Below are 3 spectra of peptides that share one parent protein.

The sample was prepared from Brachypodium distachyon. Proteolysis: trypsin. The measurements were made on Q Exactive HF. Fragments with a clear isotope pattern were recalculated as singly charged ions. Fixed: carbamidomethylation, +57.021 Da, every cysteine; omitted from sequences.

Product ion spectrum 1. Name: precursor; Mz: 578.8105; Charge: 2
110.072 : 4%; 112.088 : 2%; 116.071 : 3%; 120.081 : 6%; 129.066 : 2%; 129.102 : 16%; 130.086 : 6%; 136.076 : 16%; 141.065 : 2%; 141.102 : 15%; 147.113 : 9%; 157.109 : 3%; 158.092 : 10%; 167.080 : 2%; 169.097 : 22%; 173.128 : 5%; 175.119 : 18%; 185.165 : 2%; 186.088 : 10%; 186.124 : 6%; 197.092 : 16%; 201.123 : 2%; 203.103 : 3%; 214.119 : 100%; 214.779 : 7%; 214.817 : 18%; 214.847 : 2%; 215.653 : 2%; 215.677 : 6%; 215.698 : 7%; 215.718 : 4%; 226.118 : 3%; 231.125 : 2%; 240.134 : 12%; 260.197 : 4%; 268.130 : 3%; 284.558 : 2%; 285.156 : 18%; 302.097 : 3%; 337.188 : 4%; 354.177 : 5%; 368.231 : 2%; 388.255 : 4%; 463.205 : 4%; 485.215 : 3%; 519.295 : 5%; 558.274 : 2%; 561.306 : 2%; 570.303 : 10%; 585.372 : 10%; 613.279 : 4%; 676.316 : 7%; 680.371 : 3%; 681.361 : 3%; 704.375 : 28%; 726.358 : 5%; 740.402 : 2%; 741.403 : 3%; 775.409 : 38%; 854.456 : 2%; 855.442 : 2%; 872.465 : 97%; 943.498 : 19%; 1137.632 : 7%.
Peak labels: 147.11 = y1 | 260.20 = y2 | 388.26 = y3 | 519.30 = y4 | 704.38 = y6 | 775.41 = y7 | 872.47 = y8 | 943.50 = y9 | 214.12 = b2 | 285.16 = b3 | 129.10 = y1-H2O | 130.09 = y1-NH3 | 855.44 = y8-NH3 | 197.09 = b2-NH3 | 268.13 = b3-NH3 | 186.12 = a2 | 570.30 = precursor-NH3²⁺ | 129.07 = AG internal | 141.10 = AP-CO internal | 158.09 = NA-CO internal | 169.10 = AP internal | 186.09 = NA internal | 226.12 = PAG internal | 240.13 = APA internal | 354.18 = NAPA internal | 485.22 = PAGQM internal | 613.28 = PAGQMQ internal
Proposed peptide: VNAPAGQMQLK 99%

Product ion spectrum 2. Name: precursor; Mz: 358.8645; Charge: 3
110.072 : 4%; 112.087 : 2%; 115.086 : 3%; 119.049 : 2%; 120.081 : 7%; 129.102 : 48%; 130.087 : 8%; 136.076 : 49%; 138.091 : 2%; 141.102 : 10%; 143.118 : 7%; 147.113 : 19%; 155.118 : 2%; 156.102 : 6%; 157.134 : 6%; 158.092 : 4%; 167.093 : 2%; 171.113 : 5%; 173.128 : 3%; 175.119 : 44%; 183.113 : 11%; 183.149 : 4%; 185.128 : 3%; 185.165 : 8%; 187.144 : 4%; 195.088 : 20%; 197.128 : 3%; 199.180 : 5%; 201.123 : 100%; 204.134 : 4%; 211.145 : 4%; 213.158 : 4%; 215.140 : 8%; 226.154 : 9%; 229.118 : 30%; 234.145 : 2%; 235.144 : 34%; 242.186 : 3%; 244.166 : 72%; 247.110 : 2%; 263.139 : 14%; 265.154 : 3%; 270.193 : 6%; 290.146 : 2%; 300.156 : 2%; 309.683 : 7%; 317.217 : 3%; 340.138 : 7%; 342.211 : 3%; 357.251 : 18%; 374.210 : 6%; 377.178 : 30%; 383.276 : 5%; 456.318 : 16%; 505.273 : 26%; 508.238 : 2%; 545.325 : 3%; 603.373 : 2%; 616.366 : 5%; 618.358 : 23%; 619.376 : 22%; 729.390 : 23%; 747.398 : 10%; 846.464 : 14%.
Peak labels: 175.12 = y1 | 290.15 = y2 | 377.18 = y3 | 505.27 = y4 | 618.36 = y5 | 309.68 = y5²⁺ | 747.40 = y6 | 846.46 = y7 | 229.12 = b2 | 158.09 = y1-NH3 | 729.39 = y6-H2O | 201.12 = a2 | 112.09 = immonium R-NH3
Proposed peptide: DLVELKSDR 99%

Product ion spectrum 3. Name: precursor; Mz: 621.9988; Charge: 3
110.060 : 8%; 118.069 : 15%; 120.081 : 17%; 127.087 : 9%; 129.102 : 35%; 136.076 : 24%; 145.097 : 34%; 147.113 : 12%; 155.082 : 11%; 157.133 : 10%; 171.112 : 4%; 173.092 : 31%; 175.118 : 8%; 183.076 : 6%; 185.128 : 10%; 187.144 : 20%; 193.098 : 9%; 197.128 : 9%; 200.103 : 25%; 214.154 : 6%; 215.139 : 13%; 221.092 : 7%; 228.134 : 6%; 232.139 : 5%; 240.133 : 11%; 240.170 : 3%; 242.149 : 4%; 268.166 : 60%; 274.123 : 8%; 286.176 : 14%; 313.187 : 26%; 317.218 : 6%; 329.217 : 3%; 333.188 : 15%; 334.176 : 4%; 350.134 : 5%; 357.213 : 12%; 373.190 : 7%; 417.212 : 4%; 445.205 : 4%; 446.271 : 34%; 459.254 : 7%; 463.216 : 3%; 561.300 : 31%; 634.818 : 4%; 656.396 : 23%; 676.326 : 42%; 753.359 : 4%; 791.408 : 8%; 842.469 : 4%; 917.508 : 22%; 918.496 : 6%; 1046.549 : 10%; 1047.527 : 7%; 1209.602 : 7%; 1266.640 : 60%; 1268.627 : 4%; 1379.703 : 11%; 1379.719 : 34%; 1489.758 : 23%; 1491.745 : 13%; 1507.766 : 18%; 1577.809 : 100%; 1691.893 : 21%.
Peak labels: 175.12 = y1 | 232.14 = y2 | 333.19 = y3 | 446.27 = y4 | 561.30 = y5 | 676.33 = y6 | 917.51 = y8 | 459.25 = y8²⁺ | 1046.55 = y9 | 1209.60 = y10 | 1266.64 = y11 | 1379.72 = y12 | 1507.77 = y13 | 1691.89 = y15 | 173.09 = b2 | 286.18 = b3 | 357.21 = b4 | 1489.76 = y13-H2O | 155.08 = b2-H2O | 268.17 = b3-H2O | 145.10 = a2 | 329.22 = a4 | 157.13 = LA-CO internal | 171.11 = LG internal | 185.13 = LA internal | 187.14 = TL-CO internal | 193.10 = GY-CO internal | 197.13 = TL-H2O internal | 200.10 = AQ internal | 214.15 = QL-CO internal | 215.14 = TL internal | 221.09 = GY internal | 242.15 = QL internal | 313.19 = LAQ internal | 334.18 = LGY internal | 350.13 = GYE internal | 463.22 = LGYE internal | 136.08 = immonium Y
Proposed peptide: ATLAQLGYEKLDDITGR 99%

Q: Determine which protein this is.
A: glutamate synthase (ferredoxin) (LOC100827937, I1GRK9).